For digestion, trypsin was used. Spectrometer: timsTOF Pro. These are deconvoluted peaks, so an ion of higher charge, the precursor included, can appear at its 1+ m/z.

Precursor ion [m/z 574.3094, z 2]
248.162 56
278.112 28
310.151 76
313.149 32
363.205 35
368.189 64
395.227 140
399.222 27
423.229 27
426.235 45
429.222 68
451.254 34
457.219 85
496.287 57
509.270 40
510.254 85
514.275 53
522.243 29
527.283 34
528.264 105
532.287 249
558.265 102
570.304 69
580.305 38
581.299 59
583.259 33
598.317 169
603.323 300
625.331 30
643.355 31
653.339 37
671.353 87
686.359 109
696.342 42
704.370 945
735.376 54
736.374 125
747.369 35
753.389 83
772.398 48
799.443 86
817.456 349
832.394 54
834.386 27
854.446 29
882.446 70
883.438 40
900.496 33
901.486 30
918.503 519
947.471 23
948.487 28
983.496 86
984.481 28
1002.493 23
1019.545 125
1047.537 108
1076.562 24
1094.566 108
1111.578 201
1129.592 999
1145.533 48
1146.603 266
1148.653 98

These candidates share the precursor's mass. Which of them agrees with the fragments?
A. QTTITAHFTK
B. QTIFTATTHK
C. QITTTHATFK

Candidate A: QTTITAHFTK. Match counts for b and y ions: 9 for A, 2 for B and 6 for C.

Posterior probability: 0.99
Matched peaks:
  704.370 y6
  918.503 y8
  817.456 y7
  603.323 y5
  532.287 y4
  598.317 b6-H2O
  395.227 y3
  1019.545 y9
  686.359 y6-H2O
  528.264 b5-NH3
  799.443 y7-H2O
  983.496 b9-H2O
  457.219 TAHF internal
  753.389 b7
  310.151 TAH internal
  882.446 b8-H2O
  368.189 b7-H2O++
  248.162 y2
  735.376 b7-H2O
  514.275 y4-H2O
  426.235 b4-H2O
  883.438 b8-NH3
  527.283 b5-H2O
  900.496 y8-H2O
  313.149 b3-H2O
  984.481 b9-NH3